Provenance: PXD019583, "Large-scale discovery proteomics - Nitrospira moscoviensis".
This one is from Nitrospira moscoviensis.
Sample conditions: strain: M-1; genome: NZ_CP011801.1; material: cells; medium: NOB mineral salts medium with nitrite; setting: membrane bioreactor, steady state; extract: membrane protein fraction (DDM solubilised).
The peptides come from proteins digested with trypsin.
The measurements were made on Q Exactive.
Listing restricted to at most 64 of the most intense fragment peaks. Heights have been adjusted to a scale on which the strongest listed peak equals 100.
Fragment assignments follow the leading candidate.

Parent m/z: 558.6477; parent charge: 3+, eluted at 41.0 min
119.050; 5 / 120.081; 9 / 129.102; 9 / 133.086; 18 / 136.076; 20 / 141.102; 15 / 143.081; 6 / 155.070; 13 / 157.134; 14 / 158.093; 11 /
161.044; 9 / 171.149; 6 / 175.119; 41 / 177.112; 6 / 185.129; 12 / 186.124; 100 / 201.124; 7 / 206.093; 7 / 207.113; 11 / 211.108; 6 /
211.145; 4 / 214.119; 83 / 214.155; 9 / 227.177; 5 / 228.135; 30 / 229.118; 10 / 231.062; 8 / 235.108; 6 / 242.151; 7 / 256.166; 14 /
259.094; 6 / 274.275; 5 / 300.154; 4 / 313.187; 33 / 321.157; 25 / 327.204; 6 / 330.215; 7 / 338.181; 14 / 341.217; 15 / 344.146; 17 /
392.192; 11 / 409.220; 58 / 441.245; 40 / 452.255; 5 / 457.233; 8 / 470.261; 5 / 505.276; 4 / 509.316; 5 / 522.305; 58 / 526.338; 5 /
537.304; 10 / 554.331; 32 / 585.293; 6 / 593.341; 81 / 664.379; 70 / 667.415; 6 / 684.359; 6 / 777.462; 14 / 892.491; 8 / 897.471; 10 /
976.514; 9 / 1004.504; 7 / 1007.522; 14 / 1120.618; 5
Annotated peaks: 175.119 y1 +R, 338.181 y2 +Y, 409.220 y3 +A, 522.305 y4 +L, 593.341 y5 +A, 664.379 y6 +A, 777.462 y7 +L, 892.491 y8 +D, 1007.522 y9 +D, 214.119 b2 +(cam)-GV, 313.187 b3 +V, 441.245 b4 +Q, 554.331 b5 +I, 667.415 b6 +L, 897.471 b8 +DD, 158.093 y1-NH3, 321.157 y2-NH3, 392.192 y3-NH3, 505.276 y4-NH3, 537.304 b5-NH3, 186.124 a2, 526.338 a5, 143.081 int AA, 157.134 int LA-CO, 185.129 int LA, 201.124 int LD-CO, 207.113 int AY-CO, 214.155 int QI-CO, 227.177 int IL, 228.135 int VQ, 229.118 int LD, 231.062 int DD, 235.108 int AY, 242.151 int QI, 256.166 int LAA, 300.154 int DLA, 327.204 int VVQ, 341.217 int VQI, 344.146 int LDD, 457.233 int ILDD, 470.261 int QILD, 136.076 Y immonium
Candidate: (cam)-GVVQILDDLAALAYR (leaning, 70%) / none of these (doubtful, 30%)